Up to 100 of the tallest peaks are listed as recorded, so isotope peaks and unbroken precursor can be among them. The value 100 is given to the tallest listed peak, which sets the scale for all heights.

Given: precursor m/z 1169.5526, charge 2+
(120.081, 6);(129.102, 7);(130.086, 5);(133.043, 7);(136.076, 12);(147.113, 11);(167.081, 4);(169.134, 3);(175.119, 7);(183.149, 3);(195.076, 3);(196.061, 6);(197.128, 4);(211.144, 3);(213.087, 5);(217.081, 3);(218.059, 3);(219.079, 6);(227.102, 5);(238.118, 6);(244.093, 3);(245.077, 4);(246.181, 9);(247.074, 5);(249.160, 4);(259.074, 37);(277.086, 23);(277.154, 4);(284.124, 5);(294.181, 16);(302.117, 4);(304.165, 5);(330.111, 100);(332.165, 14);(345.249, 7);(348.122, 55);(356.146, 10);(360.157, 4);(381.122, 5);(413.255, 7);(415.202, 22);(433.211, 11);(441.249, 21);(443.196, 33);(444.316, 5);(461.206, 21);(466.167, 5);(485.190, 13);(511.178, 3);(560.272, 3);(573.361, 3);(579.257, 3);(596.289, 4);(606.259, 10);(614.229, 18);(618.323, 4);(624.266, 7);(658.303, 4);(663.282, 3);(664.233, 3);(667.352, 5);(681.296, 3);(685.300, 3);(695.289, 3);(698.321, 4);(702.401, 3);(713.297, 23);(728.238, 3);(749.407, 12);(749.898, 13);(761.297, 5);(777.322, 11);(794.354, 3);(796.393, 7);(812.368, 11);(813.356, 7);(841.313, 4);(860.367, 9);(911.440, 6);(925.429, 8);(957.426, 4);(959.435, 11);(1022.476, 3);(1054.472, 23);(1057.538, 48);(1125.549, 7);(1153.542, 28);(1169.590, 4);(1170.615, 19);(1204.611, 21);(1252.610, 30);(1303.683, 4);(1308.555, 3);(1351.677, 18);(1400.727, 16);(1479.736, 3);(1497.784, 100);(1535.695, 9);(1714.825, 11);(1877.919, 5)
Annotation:
ion	m/z
y1 +K	147.113
y2 +V	246.181
y3 +V	345.249
y4 +V	444.316
y5 +E	573.361
y6 +E	702.401
y9 +PEE	1057.538
y10 +F	1204.611
y11 +V	1303.683
y12 +P	1400.727
y13 +P	1497.784
y13^2+	749.407
y15 +GC(cam)	1714.825
y16 +Y	1877.919
b2 +EM(ox)	277.086
b3 +A	348.122
b4 +L	461.206
b5 +Y	624.266
b6 +G	681.296
b7 +C(cam)	841.313
y1-H2O	129.102
y1-NH3	130.086
b2-CH4SO	213.087
b2-H2O	259.074
b3-CH4SO	284.124
b3-H2O	330.111
b4-H2O	443.196
b5-CH4SO	560.272
b5-H2O	606.259
b6-H2O	663.282
b7-CH4SO	777.322
a4	433.211
PV-CO internal	169.134
PV internal	197.128
GC(cam) internal	218.059
M(ox)A internal	219.079
PE internal	227.102
LY-CO internal	249.160
LY internal	277.154
PPV internal	294.181
M(ox)AL internal	332.165
PEE internal	356.146
YGC(cam) internal	381.122
PPVF internal	441.249
PEEE internal	485.190
PEEEE internal	614.229
PEEEEV internal	713.297
Imm-F	120.081
Imm-C(cam)	133.043
Imm-Y	136.076
Candidate: EM(ox)ALYGC(cam)PPVFPEEEEVVVK 99%
Modifications: oxidation on M2 and carbamidomethylation on C7 | Molecular formula: C105H160N22O34S2 | Theoretical neutral mass: 2337.0909 Da | Precursor mass error: -0.1 ppm | Share of listed intensity explained: 68% | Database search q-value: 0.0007

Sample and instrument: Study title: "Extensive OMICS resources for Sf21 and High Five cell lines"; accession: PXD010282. Species in the dataset: Spodoptera frugiperda and Trichoplusia ni. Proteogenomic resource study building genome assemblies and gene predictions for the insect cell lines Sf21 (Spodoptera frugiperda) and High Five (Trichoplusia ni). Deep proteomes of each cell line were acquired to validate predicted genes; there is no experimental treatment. Recorded for this sample: strain: Sf21; material: cells; extract: tryptic peptides, high pH reversed-phase prefractionated; method: MaxQuant Andromeda peak list, HCD FTMS. Proteolytic enzyme: trypsin. Where isotope peaks gave a fragment's charge, it was converted to its singly charged m/z.